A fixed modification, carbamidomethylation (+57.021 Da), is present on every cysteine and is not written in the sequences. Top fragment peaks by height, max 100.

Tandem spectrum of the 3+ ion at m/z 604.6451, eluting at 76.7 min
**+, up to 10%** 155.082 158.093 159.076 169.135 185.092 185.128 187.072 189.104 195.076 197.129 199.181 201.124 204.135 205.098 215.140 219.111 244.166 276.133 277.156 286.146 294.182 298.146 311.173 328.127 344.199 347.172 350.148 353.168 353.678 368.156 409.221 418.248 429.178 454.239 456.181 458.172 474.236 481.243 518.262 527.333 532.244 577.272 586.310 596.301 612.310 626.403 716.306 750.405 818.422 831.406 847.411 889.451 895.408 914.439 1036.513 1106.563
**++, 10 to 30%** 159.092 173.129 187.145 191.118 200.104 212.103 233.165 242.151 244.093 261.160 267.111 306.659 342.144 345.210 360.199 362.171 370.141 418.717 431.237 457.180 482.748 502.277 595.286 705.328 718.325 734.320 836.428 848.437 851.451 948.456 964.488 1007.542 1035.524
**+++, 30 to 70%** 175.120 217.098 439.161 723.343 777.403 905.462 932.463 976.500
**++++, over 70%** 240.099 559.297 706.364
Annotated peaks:
y1 +R: 175.120
y3 +GQ: 360.199
y4 +A: 431.237
y5 +A: 502.277
y6 +G: 559.297
y7 +F: 706.364
y8 +A: 777.403
y9 +A: 848.437
y10 +G: 905.462
y11 +A: 976.500
b2 +EH: 267.111
b3 +T: 368.156
b4 +L: 481.243
b5 +N: 595.286
b5++: 298.146
b6 +Q: 723.343
b7 +L: 836.428
b7++: 418.717
b8++ +A: 454.239
b9 +G: 964.488
b9++: 482.748
b10 +A: 1035.524
b10++: 518.262
b11 +A: 1106.563
y1-NH3: 158.093
y9-NH3: 831.406
b3-H2O: 350.148
b5-H2O: 577.272
b6-H2O: 705.328
b6-H2O++: 353.168
b7-H2O: 818.422
b8-H2O: 889.451
b9-NH3++: 474.236
internal LA: 185.128
internal TL-CO: 187.145
internal TL-H2O: 197.129
internal AGA: 200.104
internal FG: 205.098
internal TL: 215.140
internal QL: 242.151
internal AFG: 276.133
internal GAAF: 347.172
Leading candidate: EHTLNQLAGAAFGAAGQR (confident)
Modified residues: none
Elemental formula: C77H122N26O25
Calculated mass: 1810.9074 Da
Mass error: +3.3 ppm
Bond coverage: 15 of 17
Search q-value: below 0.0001
Precursor neutral mass: 1810.913 Da

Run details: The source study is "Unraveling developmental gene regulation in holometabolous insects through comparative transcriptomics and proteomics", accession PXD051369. organism=Bombyx mori. Sample conditions: material: whole animal; time: pupa, day 3 post-pupation; stage: pupa. The digesting enzyme was trypsin. Instrument: Orbitrap Exploris 480; fragmentation: HCD.